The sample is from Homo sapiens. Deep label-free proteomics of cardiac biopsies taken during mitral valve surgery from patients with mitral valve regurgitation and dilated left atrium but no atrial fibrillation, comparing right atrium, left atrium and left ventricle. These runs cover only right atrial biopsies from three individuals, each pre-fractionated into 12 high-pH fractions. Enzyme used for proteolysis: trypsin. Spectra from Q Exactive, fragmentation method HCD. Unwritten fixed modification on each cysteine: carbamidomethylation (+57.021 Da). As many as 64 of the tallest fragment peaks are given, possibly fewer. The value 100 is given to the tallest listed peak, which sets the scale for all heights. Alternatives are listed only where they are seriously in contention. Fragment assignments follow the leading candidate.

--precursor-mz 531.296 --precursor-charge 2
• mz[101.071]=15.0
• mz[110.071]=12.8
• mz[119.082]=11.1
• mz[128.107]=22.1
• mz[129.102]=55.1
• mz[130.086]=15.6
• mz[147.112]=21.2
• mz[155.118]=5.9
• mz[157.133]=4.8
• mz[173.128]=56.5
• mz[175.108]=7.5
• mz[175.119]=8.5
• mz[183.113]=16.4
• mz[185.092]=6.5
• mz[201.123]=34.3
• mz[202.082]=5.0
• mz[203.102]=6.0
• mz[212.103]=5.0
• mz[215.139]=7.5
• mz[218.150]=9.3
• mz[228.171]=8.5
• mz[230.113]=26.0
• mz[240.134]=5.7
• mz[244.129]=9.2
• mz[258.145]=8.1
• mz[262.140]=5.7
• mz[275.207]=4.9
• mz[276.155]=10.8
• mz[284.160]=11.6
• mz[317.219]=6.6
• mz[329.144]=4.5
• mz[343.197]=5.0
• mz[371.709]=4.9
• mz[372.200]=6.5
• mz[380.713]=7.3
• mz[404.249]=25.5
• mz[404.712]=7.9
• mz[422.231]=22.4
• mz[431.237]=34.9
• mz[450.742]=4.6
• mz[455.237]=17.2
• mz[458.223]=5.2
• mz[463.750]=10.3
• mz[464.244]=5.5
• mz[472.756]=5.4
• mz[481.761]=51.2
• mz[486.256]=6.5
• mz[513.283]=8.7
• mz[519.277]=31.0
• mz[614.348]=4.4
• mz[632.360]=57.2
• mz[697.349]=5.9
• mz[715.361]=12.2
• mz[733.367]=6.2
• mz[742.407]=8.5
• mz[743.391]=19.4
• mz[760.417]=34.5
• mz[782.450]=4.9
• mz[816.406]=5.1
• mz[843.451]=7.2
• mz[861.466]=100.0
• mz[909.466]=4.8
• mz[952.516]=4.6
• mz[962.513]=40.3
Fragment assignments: 147.112: y1 +K | 276.155: y2 +E | 404.249: y3 +K | 519.277: y4 +D | 632.360: y5 +I | 760.417: y6 +Q | 380.713: y6++ | 861.466: y7 +T | 431.237: y7++ | 962.513: y8 +T | 481.761: y8++ | 201.123: b2 +VT | 129.102: y1-H2O | 130.086: y1-NH3 | 258.145: y2-H2O | 614.348: y5-H2O | 742.407: y6-H2O | 743.391: y6-NH3 | 371.709: y6-H2O++ | 372.200: y6-NH3++ | 843.451: y7-H2O | 422.231: y7-H2O++ | 472.756: y8-H2O++ | 183.113: b2-H2O | 284.160: b3-H2O | 173.128: a2 | 175.108: int TT-CO | 185.092: int TT-H2O | 203.102: int TT | 212.103: int TQ-H2O | 230.113: int TQ | 244.129: int DK | 343.197: int TQI | 458.223: int TQID | 486.256: int IDKE | 101.071: immonium Q
Suggested sequence: VTTQIDKEK
Posterior probability: 0.99
Mods: none; Monoisotopic mass: 1060.5764 Da; Matched intensity: 78%; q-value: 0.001